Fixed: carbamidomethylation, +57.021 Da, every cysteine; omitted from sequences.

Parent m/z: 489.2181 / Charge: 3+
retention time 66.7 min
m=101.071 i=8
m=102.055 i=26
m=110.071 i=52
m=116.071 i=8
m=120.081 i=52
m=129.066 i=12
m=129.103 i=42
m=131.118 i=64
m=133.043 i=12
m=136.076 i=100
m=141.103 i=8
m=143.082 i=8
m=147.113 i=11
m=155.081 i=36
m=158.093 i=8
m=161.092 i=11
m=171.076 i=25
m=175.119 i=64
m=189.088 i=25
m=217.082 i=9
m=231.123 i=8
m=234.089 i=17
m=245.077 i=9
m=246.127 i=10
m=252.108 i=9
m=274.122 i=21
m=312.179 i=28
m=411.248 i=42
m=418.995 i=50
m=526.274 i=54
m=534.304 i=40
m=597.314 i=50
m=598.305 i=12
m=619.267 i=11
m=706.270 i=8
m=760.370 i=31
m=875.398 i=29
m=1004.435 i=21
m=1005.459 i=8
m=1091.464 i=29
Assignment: LCTSEDYADVHR
ID confidence: 0.99
Modifications: only the fixed ones
Formula: C60H92N18O23S
Theoretical neutral mass: 1464.6303 Da
Error: +1.4 ppm
Matched intensity: 62%
Backbone bonds with an ion: 10 of 11
Species: Caenorhabditis elegans
Neutral mass: 1464.632 Da
Fragment assignments:
m=101.071 i=8 = unassigned
m=102.055 i=26 = immonium E
m=110.071 i=52 = immonium H
m=116.071 i=8 = unassigned
m=120.081 i=52 = unassigned
m=129.066 i=12 = unassigned
m=129.103 i=42 = unassigned
m=131.118 i=64 = unassigned
m=133.043 i=12 = immonium C(cam)
m=136.076 i=100 = immonium Y
m=141.103 i=8 = unassigned
m=143.082 i=8 = unassigned
m=147.113 i=11 = unassigned
m=155.081 i=36 = unassigned
m=158.093 i=8 = y1-NH3
m=161.092 i=11 = int. TS-CO
m=171.076 i=25 = int. TS-H2O
m=175.119 i=64 = y1
m=189.088 i=25 = int. TS
m=217.082 i=9 = int. SE
m=231.123 i=8 = unassigned
m=234.089 i=17 = unassigned
m=245.077 i=9 = int. ED
m=246.127 i=10 = a2
m=252.108 i=9 = unassigned
m=274.122 i=21 = b2
m=312.179 i=28 = y2
m=411.248 i=42 = y3
m=418.995 i=50 = unassigned
m=526.274 i=54 = y4
m=534.304 i=40 = unassigned
m=597.314 i=50 = y5
m=598.305 i=12 = unassigned
m=619.267 i=11 = unassigned
m=706.270 i=8 = b6
m=760.370 i=31 = y6
m=875.398 i=29 = y7
m=1004.435 i=21 = y8
m=1005.459 i=8 = unassigned
m=1091.464 i=29 = y9

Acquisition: Organism of origin: Caenorhabditis elegans. Proteins were digested with trypsin. Precursors were fragmented using HCD; instrument: Q Exactive HF.